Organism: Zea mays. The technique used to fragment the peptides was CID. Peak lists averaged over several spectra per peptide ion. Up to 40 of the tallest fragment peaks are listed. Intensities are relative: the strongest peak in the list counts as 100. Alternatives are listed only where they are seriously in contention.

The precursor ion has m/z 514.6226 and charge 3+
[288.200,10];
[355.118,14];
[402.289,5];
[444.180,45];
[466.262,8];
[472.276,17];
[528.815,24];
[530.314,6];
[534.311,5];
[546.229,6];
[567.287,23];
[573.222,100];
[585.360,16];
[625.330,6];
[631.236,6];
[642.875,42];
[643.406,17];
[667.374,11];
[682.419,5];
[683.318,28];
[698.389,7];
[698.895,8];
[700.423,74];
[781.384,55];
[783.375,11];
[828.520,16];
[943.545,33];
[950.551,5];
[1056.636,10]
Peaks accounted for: 288.200 is y2 +LR, 643.406 is y5 +ELL, 700.423 is y6 +G, 828.520 is y7 +K, 943.545 is y8 +D, 472.276 is y8^2, 1056.636 is y9 +L, 528.815 is y9^2, 585.360 is y10^2 +L, 642.875 is y11^2 +D, 682.419 is y6-18, 698.389 is y12-17^2, 355.118 is b3-18, 698.895 is y12-17^2 M+1
Proposed peptides:
* EQDLLDKGELLLR 0.99
Mods: none; Share of listed intensity explained: 48%